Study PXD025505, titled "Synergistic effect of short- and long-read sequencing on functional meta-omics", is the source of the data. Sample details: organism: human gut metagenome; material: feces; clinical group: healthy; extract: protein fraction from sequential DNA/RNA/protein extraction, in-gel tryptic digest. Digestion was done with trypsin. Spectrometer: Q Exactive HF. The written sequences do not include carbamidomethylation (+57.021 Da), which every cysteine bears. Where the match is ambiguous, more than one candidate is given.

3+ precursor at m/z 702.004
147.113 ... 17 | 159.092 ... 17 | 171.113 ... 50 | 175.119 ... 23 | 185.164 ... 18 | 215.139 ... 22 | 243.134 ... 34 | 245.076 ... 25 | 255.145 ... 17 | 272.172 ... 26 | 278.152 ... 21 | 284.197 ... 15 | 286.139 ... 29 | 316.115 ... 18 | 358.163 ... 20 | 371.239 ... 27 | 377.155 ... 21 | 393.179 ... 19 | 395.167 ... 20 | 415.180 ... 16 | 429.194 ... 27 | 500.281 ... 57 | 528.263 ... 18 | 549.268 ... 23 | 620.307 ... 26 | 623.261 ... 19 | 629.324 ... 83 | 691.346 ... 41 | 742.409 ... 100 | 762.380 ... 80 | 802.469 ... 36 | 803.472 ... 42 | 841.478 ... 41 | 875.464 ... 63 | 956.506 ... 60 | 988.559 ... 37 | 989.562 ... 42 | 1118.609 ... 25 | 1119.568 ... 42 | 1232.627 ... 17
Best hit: EQHAEDKFYDVLEEVPR (confidence 99%)
Explained intensity: 49% | Bonds covered: 10 of 16 | Measured neutral mass: 2102.990 Da | Residues the ladder does not order: E1-H3, A4-F8
What each peak is: y6 at 742.41, y5 at 629.32, y8 at 956.51, y4 at 500.28, y9 at 1119.57, y7 at 841.48, internal LE at 243.13, y3 at 371.24, y2 at 272.17, internal ED at 245.08, y1 at 175.12, internal LE-CO at 215.14, b3-H2O at 377.16, b3 at 395.17, internal EEV at 358.16, b10-H2O 2+ at 623.26, internal AED at 316.12, y2-NH3 at 255.15
Probable co-eluting peptide: VADELIAAAGVDMK (2+, m/z 701.87): y1 at 147.11, b2 at 171.11, y2 at 278.15, b3 at 286.14, y3 at 393.18, b4 at 415.18, b5 at 528.26, y5 at 549.27, y6 at 620.31, y7 at 691.35, y8 at 762.38, y9 at 875.46